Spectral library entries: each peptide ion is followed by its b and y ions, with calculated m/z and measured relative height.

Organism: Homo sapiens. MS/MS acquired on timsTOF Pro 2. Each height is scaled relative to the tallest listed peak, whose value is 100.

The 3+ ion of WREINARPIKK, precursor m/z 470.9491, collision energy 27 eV
* 939.610 | 73% [y8]
* 770.394 | 55% [b6]
* 699.357 | 40% [b5]
* 632.867 | 100% [b10 2+]
* 585.314 | 77% [b4]
* 568.820 | 98% [b9 2+]
* 512.278 | 90% [b8 2+]
* 485.345 | 65% [y4]
* 472.230 | 40% [b3]
* 463.751 | 85% [b7 2+]
* 343.188 | 35% [b2]

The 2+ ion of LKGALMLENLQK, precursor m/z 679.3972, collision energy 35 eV
* 1116.608 | 63% [y10]
* 1059.587 | 47% [y9]
* 988.550 | 27% [y8]
* 875.466 | 22% [y7]
* 744.425 | 19% [y6]
* 727.453 | 44% [b7]
* 631.341 | 44% [y5]
* 614.369 | 12% [b6]
* 502.298 | 49% [y4]
* 483.329 | 52% [b5]
* 388.255 | 100% [y3]
* 370.245 | 41% [b4]
* 242.186 | 49% [b2]

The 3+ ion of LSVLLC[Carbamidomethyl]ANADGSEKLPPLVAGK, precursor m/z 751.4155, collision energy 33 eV
* 1571.810 | 56% [b15]
* 1458.726 | 27% [b14]
* 1330.631 | 32% [b13]
* 1310.731 | 11% [y13]
* 1195.704 | 12% [y12]
* 1070.078 | 54% [y21 2+]
* 1051.651 | 48% [y10]
* 1026.562 | 58% [y20 2+]
* 977.027 | 71% [y19 2+]
* 922.608 | 28% [y9]
* 920.485 | 87% [y18 2+]
* 863.943 | 96% [y17 2+]
* 786.409 | 29% [b15 2+]
* 783.928 | 26% [y16 2+]
* 748.409 | 38% [y15 2+]
* 691.388 | 24% [y14 2+]
* 681.429 | 71% [y7]
* 655.869 | 68% [y13 2+]
* 598.356 | 28% [y12 2+]
* 584.377 | 46% [y6]
* 526.360 | 63% [b5]
* 461.808 | 28% [y9 2+]
* 413.276 | 100% [b4]
* 374.240 | 40% [y4]
* 341.218 | 23% [y7 2+]
* 300.192 | 69% [b3]
* 275.171 | 39% [y3]

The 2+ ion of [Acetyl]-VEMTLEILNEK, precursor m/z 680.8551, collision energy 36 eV
* 1219.624 | 59% [y10]
* 1090.581 | 82% [y9]
* 959.541 | 88% [y8]
* 858.493 | 56% [y7]
* 745.409 | 71% [y6]
* 616.366 | 47% [y5]
* 503.282 | 100% [y4]
* 390.198 | 88% [y3]

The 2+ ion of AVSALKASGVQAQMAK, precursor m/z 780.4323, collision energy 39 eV
* 1231.683 | 18% [y12]
* 1118.599 | 38% [y11]
* 1083.616 | 72% [b12]
* 990.504 | 62% [y10]
* 919.467 | 90% [y9]
* 832.435 | 39% [y8]
* 676.345 | 100% [y6]
* 570.361 | 38% [b6]
* 548.286 | 43% [y5]
* 477.249 | 16% [y4]
* 442.266 | 16% [b5]
* 349.190 | 51% [y3]